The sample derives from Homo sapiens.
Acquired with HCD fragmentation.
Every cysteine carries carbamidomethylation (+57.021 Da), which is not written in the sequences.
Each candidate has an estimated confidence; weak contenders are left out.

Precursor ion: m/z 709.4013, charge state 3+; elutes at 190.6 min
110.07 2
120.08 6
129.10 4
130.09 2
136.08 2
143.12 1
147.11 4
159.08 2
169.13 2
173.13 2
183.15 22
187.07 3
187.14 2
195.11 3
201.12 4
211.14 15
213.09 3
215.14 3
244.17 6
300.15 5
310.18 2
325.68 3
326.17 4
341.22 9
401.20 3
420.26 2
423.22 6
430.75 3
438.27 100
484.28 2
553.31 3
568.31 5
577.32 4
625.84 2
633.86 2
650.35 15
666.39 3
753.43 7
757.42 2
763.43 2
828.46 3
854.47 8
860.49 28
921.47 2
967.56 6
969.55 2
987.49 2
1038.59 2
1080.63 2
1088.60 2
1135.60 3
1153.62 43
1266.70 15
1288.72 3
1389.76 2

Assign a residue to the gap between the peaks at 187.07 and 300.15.
Gap of 113.08 observed, consistent with residue mass 113.08 for leucine or isoleucine (L/I).

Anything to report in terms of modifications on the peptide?
The answer is no.

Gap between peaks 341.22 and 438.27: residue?
The observed gap, 97.05, agrees with the residue mass of proline (P), 97.05.

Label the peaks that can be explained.
y1-H2O	129.10
y1-NH3	130.09
y1	147.11
a2	159.08
int SL-CO	173.13
int PL-CO	183.15
b2	187.07
int LT-CO	187.14
int PP	195.11
int SL	201.12
int PL	211.14
int PD	213.09
int LT	215.14
y2	244.17
b3	300.15
y6²⁺	325.68
int PLD	326.17
y3	341.22
b4	401.20
y4-H2O	420.26
int PIPD	423.22
y8²⁺	430.75
y4	438.27
b11-H2O²⁺	568.31
b11²⁺	577.32
b12²⁺	633.86
y6	650.35
b7	757.42
y7	763.43
b8	828.46
y8	860.49
b10	1038.59
y10	1088.60
b11	1153.62
b12	1266.70

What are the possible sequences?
{"ADLTSLRAPLDIPIPDPPPK": "confident"}

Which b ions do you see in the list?
b2, b3, b4, b7, b8, b10, b11 and b12.

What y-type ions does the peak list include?
y1, y2, y3, y4, y6, y7, y8 and y10.

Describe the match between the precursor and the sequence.
Theory gives m/z 709.4000; the error is then +1.8 ppm.